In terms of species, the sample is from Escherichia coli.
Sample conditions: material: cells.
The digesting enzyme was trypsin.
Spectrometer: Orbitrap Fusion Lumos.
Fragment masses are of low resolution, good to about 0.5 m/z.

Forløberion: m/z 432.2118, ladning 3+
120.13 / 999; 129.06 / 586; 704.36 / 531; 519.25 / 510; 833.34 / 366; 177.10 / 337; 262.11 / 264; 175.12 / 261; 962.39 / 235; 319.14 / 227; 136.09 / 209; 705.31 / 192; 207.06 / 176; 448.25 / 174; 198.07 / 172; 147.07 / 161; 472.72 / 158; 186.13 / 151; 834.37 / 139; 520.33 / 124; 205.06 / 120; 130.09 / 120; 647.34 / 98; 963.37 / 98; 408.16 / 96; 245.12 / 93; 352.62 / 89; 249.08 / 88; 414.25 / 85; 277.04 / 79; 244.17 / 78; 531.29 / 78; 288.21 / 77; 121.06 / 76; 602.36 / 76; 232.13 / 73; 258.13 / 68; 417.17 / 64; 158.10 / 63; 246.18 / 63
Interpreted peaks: 120.13 (immonium F), 129.06 (b(2)), 175.12 (y(1)), 186.13 (b(3)), 288.21 (y(2)), 352.62 (y(6)^2+), 408.16 (y(7)-H2O^2+), 417.17 (y(7)^2+), 448.25 (y(3)), 472.72 (y(8)-H2O^2+), 519.25 (y(4)), 520.33 (y(4) isotope), 647.34 (y(5)), 704.36 (y(6)), 705.31 (y(6) isotope), 833.34 (y(7)), 834.37 (y(7) isotope), 962.39 (y(8)), 963.37 (y(8) isotope)
Top hit: AGGFEEGKAC[+57.0215]LR [secure, 99%]
Modified residues: carbamidomethylation on C10 | Monoisotopic mass: 1293.6136 Da | Mass error: +0.0 ppm | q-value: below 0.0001 | Neutral mass: 1293.614 Da